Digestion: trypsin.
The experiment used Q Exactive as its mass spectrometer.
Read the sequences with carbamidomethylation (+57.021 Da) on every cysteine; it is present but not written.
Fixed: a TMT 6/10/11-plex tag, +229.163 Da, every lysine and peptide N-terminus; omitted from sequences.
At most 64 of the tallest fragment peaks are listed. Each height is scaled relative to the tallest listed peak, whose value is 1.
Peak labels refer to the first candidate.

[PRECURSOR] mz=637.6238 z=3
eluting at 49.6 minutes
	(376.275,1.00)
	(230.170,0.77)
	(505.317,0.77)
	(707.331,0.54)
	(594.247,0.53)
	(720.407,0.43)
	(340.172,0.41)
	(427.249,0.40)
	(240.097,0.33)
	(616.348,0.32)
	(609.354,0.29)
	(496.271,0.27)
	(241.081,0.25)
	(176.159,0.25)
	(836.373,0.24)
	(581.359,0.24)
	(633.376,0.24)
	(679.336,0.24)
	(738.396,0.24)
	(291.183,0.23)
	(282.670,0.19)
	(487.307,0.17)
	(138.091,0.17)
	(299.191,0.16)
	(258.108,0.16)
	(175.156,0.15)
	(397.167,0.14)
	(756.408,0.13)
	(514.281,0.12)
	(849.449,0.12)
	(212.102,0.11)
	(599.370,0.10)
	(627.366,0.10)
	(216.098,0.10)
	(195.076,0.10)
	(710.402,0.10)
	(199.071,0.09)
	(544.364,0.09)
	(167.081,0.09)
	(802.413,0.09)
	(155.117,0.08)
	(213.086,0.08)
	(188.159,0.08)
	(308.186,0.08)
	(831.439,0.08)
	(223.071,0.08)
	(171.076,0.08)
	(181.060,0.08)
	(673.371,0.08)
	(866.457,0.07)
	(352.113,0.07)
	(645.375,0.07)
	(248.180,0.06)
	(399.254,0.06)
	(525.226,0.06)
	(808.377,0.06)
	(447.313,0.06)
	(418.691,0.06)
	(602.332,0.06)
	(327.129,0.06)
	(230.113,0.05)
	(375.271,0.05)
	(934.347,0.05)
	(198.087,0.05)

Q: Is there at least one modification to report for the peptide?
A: Yes, the following: phosphorylation on S1 and phosphorylation on S3.

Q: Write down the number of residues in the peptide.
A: Residues: 11.

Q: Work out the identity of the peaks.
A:
ion	m/z
internal SQ-H2O	198.087
internal SQ	216.098
internal EQ-CO	230.113
cleaved tag	230.170
internal EQ-H2O	240.097
internal EQ	258.108
y3-H2O^2	308.186
y1	376.275
b1	397.167
b2-H3PO4	427.249
y2-H2O	487.307
y2	505.317
b2	525.226
b3-H3PO4	594.247
y3-NH3	616.348
y3	633.376
b4-H3PO4	707.331
y4	720.407
y5-H2O	831.439
b5-H3PO4	836.373
y5	849.449
b5	934.347

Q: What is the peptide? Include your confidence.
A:
1. S[Phospho]QS[Phospho]IEQESQEK (99%)